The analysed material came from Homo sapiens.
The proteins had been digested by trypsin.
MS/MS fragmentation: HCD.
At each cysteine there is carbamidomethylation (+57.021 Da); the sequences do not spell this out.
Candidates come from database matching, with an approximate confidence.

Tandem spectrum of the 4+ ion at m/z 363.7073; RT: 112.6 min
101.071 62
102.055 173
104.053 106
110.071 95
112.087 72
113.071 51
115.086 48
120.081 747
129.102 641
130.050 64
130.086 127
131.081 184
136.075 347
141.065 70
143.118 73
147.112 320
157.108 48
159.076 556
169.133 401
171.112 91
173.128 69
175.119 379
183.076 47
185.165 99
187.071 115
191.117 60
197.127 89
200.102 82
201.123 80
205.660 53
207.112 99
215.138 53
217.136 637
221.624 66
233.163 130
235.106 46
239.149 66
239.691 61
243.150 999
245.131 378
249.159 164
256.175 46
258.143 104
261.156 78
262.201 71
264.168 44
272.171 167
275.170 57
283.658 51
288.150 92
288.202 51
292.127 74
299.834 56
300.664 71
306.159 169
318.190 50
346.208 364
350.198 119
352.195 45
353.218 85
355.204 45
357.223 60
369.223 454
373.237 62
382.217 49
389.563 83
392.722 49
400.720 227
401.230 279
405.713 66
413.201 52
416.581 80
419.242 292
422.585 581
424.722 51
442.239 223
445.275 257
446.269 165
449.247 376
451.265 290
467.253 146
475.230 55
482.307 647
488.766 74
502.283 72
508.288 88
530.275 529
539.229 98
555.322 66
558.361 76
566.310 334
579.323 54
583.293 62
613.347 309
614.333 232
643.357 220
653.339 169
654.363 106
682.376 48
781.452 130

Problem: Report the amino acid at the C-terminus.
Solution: R (arginine).

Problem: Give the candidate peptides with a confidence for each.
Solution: DAVRIPTVDGRPR, probability 0.99

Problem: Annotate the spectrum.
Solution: Imm-R-NH3 = 112.09, y1-H2O = 157.11, a2 = 159.08, y1 = 175.12, b2 = 187.07, b4++ = 221.62, y4++ = 243.15, a3 = 258.14, y2 = 272.17, y8+++ = 299.83, y5++ = 300.66, y6++ = 350.20, y10+++ = 389.56, y7++ = 400.72, PTVD internal = 413.20, y11+++ = 422.59, b4 = 442.24, y12+++ = 446.27, y8++ = 449.25, b5 = 555.32, y5-NH3 = 583.29

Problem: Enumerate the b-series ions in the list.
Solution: b2, b4 and b5.

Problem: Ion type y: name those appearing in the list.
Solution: y1, y2, y4, y5, y6, y7, y8, y10, y11 and y12.